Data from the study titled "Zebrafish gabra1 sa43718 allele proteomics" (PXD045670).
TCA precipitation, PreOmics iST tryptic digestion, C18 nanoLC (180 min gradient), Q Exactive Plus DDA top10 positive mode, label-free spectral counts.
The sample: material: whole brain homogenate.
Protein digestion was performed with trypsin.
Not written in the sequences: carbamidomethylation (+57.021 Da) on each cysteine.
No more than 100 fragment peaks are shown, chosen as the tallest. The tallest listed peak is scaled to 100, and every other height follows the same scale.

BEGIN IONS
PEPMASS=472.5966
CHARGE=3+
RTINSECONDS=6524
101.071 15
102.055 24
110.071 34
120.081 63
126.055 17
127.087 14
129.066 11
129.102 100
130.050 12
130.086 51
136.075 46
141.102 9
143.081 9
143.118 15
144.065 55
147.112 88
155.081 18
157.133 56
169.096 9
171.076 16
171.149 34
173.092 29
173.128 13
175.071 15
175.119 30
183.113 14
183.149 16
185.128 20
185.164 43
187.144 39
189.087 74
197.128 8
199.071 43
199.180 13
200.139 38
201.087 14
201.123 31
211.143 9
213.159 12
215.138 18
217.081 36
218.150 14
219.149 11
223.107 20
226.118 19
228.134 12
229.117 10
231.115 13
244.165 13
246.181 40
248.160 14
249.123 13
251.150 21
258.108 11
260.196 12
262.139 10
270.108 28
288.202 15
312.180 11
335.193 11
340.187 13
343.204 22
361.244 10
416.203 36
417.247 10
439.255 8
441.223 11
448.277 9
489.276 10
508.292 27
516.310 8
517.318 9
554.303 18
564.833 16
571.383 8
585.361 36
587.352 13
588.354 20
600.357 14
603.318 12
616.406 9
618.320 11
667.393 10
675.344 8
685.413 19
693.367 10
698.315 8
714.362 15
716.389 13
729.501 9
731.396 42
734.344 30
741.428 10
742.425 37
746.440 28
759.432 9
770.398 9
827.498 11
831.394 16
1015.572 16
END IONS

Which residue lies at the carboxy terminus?
It is lysine (K).

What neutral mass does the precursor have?
1414.768 Da, from (m/z − 1.00728) × 3.

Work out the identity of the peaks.
y1-H2O 129.102, y1 147.112, a2 189.087, y1-NH3 130.086, b2-H2O 199.071, y2 246.181, y5 585.361, b2 217.081, b3-H2O 270.108, y9^2 508.292, imm. E 102.055, y9 1015.572, y10^2 564.833, y11^2 600.357, internal PIE 340.187, y7 827.498, internal PIEV 439.255

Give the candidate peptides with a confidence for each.
- DTALSTNKPIEVK	99%

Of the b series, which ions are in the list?
b2.